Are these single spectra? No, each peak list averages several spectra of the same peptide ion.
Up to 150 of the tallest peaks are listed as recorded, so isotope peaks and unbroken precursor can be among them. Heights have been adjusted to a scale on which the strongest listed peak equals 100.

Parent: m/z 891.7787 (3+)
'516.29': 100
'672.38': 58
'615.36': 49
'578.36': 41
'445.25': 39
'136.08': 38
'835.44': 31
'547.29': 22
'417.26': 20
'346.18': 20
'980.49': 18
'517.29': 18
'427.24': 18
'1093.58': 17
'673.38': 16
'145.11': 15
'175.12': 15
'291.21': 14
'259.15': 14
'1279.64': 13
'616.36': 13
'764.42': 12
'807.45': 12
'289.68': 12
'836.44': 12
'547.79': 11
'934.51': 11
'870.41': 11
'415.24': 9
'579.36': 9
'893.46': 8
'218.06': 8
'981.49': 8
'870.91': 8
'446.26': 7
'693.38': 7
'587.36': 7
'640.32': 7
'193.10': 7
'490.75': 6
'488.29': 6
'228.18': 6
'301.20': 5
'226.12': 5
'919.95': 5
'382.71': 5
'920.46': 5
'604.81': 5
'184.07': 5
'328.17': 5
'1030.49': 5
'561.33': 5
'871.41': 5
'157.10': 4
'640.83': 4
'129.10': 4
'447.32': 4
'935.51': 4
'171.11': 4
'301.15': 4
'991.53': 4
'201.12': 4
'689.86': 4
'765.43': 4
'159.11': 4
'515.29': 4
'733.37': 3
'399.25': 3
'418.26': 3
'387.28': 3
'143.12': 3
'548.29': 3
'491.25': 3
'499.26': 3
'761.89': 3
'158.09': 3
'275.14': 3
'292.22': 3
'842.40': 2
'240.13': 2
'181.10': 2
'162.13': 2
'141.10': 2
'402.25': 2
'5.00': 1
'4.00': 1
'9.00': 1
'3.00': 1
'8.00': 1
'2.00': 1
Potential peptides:
- (itraq4)-NSVAVGYVGC(cam)GSVADLSEADMK(itraq4)R (confidence 99%)
Chemical formula: C106[13C]6H185N31[15N]2O38S2
Protein match: Leucine aminopeptidase (LAP, Q8IL11)
Location: 183-205
Taxon: Plasmodium falciparum
Order not shown by the fragments: none
Peaks accounted for: internal VG-CO at 129.10, immonium Y at 136.08, internal VA-CO at 143.12, tag ion at 145.11, internal VG at 157.10, y1-NH3 at 158.09, internal VA at 171.11, y1 at 175.12, internal LS at 201.12, internal GC(cam) at 218.06, b1 at 259.15, y3^2 at 289.68, b2-H2O at 328.17, b2 at 346.18, y5^2 at 382.71, a3 at 417.26, a3 M+1 at 418.26, b3-H2O at 427.24, b3 at 445.25, b3 M+1 at 446.26, y2 at 447.32, a4 at 488.29, y7^2 at 490.75, y7^2 M+1 at 491.25, b4-NH3 at 499.26, b4 at 516.29, b4 M+1 at 517.29, y8^2 at 547.29, y8^2 M+1 at 547.79, y8^2 M+2 at 548.29, y3-NH3 at 561.33, y3 at 578.36, y3 M+1 at 579.36, a5 at 587.36, y9^2 at 604.81, b5 at 615.36, b5 M+1 at 616.36, y10^2 at 640.32, y10^2 M+1 at 640.83, b6 at 672.38, b6 M+1 at 673.38, y11^2 at 689.86, y4 at 693.38, y12^2 at 733.37, y13^2 at 761.89, y5 at 764.42, y5 M+1 at 765.43, a7 at 807.45, b7 at 835.44, b7 M+1 at 836.44, y15^2 at 870.41, y15^2 M+1 at 870.91, y15^2 M+2 at 871.41, y6 at 893.46, y16^2 at 919.95, y16^2 M+1 at 920.46, b8 at 934.51, b8 M+1 at 935.51, y7 at 980.49, y7 M+1 at 981.49, b9 at 991.53, y8 at 1093.58, y10 at 1279.64

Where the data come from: The specimen is from Plasmodium falciparum. Fragmented using HCD.